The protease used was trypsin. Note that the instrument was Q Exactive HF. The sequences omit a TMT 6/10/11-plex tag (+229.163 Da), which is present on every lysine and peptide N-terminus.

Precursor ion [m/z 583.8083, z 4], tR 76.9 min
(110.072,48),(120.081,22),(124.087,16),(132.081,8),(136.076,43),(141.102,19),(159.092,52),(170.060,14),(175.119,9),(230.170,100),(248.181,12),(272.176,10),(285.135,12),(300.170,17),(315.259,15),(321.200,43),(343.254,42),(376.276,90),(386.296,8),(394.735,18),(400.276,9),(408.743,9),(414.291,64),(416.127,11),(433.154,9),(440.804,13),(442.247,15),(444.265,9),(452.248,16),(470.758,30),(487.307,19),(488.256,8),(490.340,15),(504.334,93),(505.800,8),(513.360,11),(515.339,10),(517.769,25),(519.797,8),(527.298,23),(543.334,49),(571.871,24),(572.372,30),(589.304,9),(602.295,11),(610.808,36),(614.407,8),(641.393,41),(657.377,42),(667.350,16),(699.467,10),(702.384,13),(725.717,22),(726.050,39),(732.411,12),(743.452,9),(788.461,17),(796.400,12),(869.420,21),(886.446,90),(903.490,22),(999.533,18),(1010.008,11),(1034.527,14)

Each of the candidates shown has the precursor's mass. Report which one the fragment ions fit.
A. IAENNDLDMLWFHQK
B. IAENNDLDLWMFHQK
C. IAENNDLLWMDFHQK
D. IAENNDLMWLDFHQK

IAENNDLLWMDFHQK, choice C.

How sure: near certain
Identified fragments:
110.07: H immonium
120.08: F immonium
159.09: W immonium
230.17: cleaved tag
272.18: int. LW-CO
285.14: int. FH
300.17: int. LW
315.26: a1
321.20: y3^2+
343.25: b1
376.28: y1
386.30: a2
394.74: y4^2+
414.29: b2
433.15: int. WMD
452.25: y5^2+
487.31: y2-NH3
504.33: y2
515.34: a3
517.77: y6^2+
543.33: b3
602.30: y7-NH3^2+
610.81: y7^2+
641.39: y3
657.38: b4
667.35: y8^2+
788.46: y4
869.42: b6-NH3
886.45: b6
903.49: y5
999.53: b7
1034.53: y6